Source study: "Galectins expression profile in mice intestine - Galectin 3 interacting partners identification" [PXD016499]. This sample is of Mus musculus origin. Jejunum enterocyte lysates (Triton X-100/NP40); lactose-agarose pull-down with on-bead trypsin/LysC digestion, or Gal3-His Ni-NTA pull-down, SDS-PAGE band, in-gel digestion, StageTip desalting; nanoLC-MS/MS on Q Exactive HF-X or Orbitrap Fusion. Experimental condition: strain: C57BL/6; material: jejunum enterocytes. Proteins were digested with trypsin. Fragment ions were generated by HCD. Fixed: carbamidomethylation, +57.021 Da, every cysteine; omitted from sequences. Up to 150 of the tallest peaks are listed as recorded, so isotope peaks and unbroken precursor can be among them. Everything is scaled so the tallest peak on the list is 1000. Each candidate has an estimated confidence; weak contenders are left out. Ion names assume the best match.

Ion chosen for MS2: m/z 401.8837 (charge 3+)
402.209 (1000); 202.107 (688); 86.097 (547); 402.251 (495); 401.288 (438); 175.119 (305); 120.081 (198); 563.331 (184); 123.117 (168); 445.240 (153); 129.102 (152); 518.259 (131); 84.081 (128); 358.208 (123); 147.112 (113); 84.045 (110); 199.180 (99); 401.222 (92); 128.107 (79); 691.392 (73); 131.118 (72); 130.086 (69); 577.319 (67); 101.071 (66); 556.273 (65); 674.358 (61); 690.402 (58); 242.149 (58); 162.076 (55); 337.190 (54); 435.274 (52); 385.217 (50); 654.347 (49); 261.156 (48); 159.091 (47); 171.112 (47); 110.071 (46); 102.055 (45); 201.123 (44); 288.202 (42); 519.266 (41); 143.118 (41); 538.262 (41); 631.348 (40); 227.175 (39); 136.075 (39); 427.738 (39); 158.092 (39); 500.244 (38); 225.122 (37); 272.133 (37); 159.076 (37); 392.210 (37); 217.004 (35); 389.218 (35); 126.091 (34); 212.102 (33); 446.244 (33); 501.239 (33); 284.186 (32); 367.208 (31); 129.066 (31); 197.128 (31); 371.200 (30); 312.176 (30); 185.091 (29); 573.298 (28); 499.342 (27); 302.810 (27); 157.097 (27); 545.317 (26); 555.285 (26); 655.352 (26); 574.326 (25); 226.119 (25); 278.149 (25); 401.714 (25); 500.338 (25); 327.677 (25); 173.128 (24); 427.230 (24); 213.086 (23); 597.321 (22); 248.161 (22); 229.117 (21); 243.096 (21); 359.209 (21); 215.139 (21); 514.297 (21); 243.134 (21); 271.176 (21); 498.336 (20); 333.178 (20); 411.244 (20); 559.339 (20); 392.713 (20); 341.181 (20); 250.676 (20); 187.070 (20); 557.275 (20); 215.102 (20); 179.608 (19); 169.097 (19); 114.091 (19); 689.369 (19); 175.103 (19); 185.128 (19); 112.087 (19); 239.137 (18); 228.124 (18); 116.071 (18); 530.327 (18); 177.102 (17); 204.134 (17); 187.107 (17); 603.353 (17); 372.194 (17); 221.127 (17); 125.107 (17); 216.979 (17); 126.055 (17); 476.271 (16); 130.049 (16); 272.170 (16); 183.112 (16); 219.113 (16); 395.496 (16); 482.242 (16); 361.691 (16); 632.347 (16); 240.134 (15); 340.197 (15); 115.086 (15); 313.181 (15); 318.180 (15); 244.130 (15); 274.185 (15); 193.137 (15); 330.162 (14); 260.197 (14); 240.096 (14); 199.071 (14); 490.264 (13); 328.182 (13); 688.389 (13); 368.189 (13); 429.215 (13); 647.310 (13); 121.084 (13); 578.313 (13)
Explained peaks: 86.097 = imm. L/I, 120.081 = imm. F, 445.240 = y4, 129.102 = y1-H2O, 518.259 = b4, 84.081 = imm. K-NH3, 358.208 = y3, 147.112 = y1, 84.045 = imm. E-H2O, 130.086 = y1-NH3, 101.071 = imm. Q, 556.273 = y5-NH3, 261.156 = y2, 171.112 = b1, 102.055 = imm. E, 519.266 = b4 M+1, 143.118 = a1, 631.348 = b5, 500.244 = b4-H2O, 389.218 = b3, 446.244 = y4 M+1, 501.239 = b4-NH3, 371.200 = b6-H2O^2, 573.298 = y5, 555.285 = y5-H2O, 278.149 = y5-H2O^2, 427.230 = y4-H2O, 359.209 = y3 M+1, 341.181 = y3-NH3, 557.275 = y5-NH3 M+1, 179.608 = y3^2, 603.353 = a5, 372.194 = b3-NH3, 632.347 = b5 M+1, 340.197 = y3-H2O, 318.180 = b2, 244.130 = y2-NH3, 490.264 = a4, 121.084 = imm. F M+1
Putative IDs:
1. [Acetyl]-KFAELQSPNK | fairly high
Modifications: acetylation on the N-terminus
Elemental formula: C54H86N14O17
Theoretical neutral mass: 1202.6295 Da
Precursor mass error: -0.2 ppm
Cleavages seen: 9 of 9
Species: Mus musculus
Order not shown by the fragments: none